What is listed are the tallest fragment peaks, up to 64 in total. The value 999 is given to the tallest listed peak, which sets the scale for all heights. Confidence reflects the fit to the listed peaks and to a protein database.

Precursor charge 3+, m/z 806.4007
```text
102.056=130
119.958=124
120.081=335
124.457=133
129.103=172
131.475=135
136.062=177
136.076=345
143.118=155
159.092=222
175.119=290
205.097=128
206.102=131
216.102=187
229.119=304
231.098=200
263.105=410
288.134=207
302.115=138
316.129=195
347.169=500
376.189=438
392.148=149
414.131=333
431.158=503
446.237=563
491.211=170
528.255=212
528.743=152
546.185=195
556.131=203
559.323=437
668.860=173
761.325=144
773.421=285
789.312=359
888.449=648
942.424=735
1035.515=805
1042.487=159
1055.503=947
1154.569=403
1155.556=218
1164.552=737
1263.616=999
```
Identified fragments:
* 175.119 = y1+ +R
* 347.169 = y3+ +GD
* 446.237 = y4+ +V
* 559.323 = y5+ +L
* 773.421 = y7+ +DV
* 888.449 = y8+ +D
* 1035.515 = y9+ +F
* 1164.552 = y10+ +E
* 1263.616 = y11+ +V
* 942.424 = b10+
* 1055.503 = b11+ +L
* 1154.569 = b12+ +V
* 143.118 = a2+
* 229.119 = int(VE)
* 263.105 = int(FD)
* 376.189 = int(VEF)
* 392.148 = int(EFD)
* 102.056 = imm. E
* 120.081 = imm. F
Best match: VAGIEEDGGNLVVEFDDVLVGDR, probability 0.99
Elemental formula: C104H165N27O39
Calculated monoisotopic mass: 2416.1758 Da
Explained intensity: 64%
Cleavages seen: 11 of 22
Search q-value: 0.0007
Source protein: Putative adenylylsulfate reductase-associated electron transfer protein QmoB (SAMN02745219_03060, A0A1M6L585)

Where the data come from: Proteins were subjected to digestion with trypsin. The measurements used Orbitrap Exploris 480 as the mass spectrometer and HCD for fragmentation.